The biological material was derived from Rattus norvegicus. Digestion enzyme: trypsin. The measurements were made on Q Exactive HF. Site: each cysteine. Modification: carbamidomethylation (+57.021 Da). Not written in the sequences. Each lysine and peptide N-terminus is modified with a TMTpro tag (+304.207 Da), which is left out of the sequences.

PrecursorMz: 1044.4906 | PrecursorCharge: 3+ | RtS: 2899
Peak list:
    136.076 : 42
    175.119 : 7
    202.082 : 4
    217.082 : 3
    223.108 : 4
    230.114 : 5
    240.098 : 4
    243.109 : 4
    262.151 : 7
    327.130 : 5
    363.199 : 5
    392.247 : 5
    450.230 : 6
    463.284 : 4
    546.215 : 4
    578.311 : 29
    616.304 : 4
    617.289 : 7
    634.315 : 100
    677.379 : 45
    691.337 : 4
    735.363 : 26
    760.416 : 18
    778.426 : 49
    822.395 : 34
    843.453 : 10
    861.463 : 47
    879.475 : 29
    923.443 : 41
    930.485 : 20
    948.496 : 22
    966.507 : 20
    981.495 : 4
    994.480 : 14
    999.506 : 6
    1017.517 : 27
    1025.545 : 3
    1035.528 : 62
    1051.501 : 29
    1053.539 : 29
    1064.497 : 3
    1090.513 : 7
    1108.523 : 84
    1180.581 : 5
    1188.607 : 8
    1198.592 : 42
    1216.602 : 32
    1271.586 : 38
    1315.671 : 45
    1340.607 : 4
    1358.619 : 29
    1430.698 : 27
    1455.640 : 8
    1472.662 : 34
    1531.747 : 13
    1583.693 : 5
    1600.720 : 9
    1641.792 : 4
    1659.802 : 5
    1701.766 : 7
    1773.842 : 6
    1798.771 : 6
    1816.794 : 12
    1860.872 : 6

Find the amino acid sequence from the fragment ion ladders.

The neutral mass is 3130.450 Da for the 3+ precursor at m/z 1044.4906.

The y series goes from the C-terminus, and its starting value is water plus a proton (19.018):
y1 175.119: +156.101 = R
y2 262.151: +87.032 = S
y3 363.199: +101.048 = T
y4 450.230: +87.031 = S
y6 634.315: +184.085 = a gap (could be P + S, in either order)
y7 735.363: +101.048 = T
y8 822.395: +87.032 = S
y9 923.443: +101.048 = T
y10 994.480: +71.037 = A
y11 1051.501: +57.021 = G
y12 1108.523: +57.022 = G
y13 1271.586: +163.063 = Y
y14 1358.619: +87.033 = S
y15 1472.662: +114.043 = N
y16 1600.720: +128.058 = Q
y17 1701.766: +101.046 = T
y18 1816.794: +115.028 = D
Whole peptide (MH+) minus the last y ion: 1314.66 = unidentified residues

Starting from a proton (1.007), the b series reads from the N-terminus:
b1 392.247: +391.240 = S with the terminal +304.21
b2 463.284: +71.037 = A
b3 578.311: +115.027 = D
b4 677.379: +99.068 = V
b5 778.426: +101.047 = T
b6 879.475: +101.049 = T
b7 966.507: +87.032 = S
b8 1053.539: +87.032 = S
b9 1216.602: +163.063 = Y
b10 1315.671: +99.069 = V
b11 1430.698: +115.027 = D
b12 1531.747: +101.049 = T
b13 1659.802: +128.055 = Q
b14 1773.842: +114.040 = N
b15 1860.872: +87.030 = S

Together the steps give SADVTTSSYVDTQNSYGGATST<184.085>STSR, with each open stretch written as its mass.

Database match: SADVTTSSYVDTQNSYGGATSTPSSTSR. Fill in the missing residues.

PS accounts for the 184.085 gap (calc. 184.085).
The peptide's calculated mass is 3130.450 Da.

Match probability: 0.99
Ions assigned:
136.076: imm(Y)
175.119: y1
202.082: int(NS)
217.082: int(DT)
230.114: int(TQ)
243.109: int(QN)
262.151: y2
363.199: y3
392.247: b1
450.230: y4
463.284: b2
578.311: b3
616.304: y6-H2O
617.289: y6-NH3
634.315: y6
677.379: b4
735.363: y7
760.416: b5-H2O
778.426: b5
822.395: y8
861.463: b6-H2O
879.475: b6
923.443: y9
948.496: b7-H2O
966.507: b7
994.480: y10
1025.545: a8
1035.528: b8-H2O
1051.501: y11
1053.539: b8
1090.513: y12-H2O
1108.523: y12
1188.607: a9
1198.592: b9-H2O
1216.602: b9
1271.586: y13
1315.671: b10
1340.607: y14-H2O
1358.619: y14
1430.698: b11
1455.640: y15-NH3
1472.662: y15
1531.747: b12
1583.693: y16-NH3
1600.720: y16
1641.792: b13-H2O
1659.802: b13
1701.766: y17
1773.842: b14
1798.771: y18-H2O
1816.794: y18
1860.872: b15